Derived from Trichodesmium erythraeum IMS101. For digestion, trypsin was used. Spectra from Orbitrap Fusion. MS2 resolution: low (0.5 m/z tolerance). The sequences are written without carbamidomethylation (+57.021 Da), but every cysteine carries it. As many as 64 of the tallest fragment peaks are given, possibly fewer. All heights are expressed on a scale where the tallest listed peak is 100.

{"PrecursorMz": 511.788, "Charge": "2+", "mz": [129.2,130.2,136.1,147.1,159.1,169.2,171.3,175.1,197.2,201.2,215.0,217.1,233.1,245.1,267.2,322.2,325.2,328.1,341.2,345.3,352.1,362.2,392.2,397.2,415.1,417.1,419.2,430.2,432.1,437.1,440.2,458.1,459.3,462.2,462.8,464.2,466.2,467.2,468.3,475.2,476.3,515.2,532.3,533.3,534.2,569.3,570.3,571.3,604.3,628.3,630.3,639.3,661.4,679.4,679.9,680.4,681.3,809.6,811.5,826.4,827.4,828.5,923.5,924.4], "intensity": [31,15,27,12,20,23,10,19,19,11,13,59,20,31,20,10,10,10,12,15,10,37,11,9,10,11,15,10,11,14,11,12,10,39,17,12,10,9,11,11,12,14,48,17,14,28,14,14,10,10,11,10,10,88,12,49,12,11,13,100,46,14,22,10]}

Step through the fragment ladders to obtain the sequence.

At charge 2+, a precursor m/z of 511.788 gives a neutral mass of 1021.561 Da.

Here is the y series, read from the C-terminus and starting from water plus a proton (19.018):
y1 147.1: +128.1 = K/Q
y3 362.2: +215.1 = a gap consistent with K/Q + S, or N + T
y4 475.2: +113.0 = L/I
y5 532.3: +57.1 = G
y6 679.4: +147.1 = F
y7 826.4: +147.0 = F
y8 923.5: +97.1 = P
From the final y ion to the full peptide (MH+): 99.1 = V

b ladder, read from the N-terminal end, beginning with a proton (1.007):
b2 197.2: +196.2 = a gap consistent with P + V
b 661.4: +464.2 = an open gap
From the last b ion up to MH+ less water: 343.2 = an open gap

The steps fix VPFFGL<215.1>(K/Q), where a mass stands for residues that they leave open. L = Leu or Ile.

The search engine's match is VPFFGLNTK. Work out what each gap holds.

- NT: calculated 215.091, observed 215.1
Whole peptide: calculated 1021.560 Da, measured 1021.561.

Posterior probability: 99%
Ions assigned:
y7: 826.4
y6: 679.4
y5: 532.3
y7+i: 827.4
y8(2+): 462.2
y3: 362.2
y1-H2O: 129.2
a2: 169.2
y8: 923.5
b2: 197.2
y5+i: 533.3
y5-NH3: 515.2
y1: 147.1
y4: 475.2
b6: 661.4
y8+i: 924.4